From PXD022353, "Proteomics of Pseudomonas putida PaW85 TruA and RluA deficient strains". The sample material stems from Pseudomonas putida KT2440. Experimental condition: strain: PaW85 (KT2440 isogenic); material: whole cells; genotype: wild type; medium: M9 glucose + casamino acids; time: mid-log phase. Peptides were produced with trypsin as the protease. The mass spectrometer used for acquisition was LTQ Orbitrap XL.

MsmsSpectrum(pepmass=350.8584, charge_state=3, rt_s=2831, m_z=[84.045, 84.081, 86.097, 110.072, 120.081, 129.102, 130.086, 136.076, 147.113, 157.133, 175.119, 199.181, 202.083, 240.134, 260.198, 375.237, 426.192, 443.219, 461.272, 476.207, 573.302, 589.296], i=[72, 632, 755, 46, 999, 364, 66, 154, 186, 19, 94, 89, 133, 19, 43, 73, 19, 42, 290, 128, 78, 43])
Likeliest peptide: KEQGFSNLK - 0.98
Theoretical neutral mass: 1049.5506 Da
Precursor error: +2.7 ppm
Cleavages seen: 4 of 8
Source protein: Outer membrane protein OprG (oprG, Q88QI8)
Residues the ladder does not order: K1-G4, S6-N7
Annotated peaks:
84.045  imm E-H2O
84.081  imm K-NH3
86.097  imm L/I
120.081  imm F
129.102  y1-H2O
130.086  y1-NH3
147.113  y1
202.083  internal-SN
240.134  b2-H2O
260.198  y2
426.192  b4-NH3
443.219  b4
461.272  y4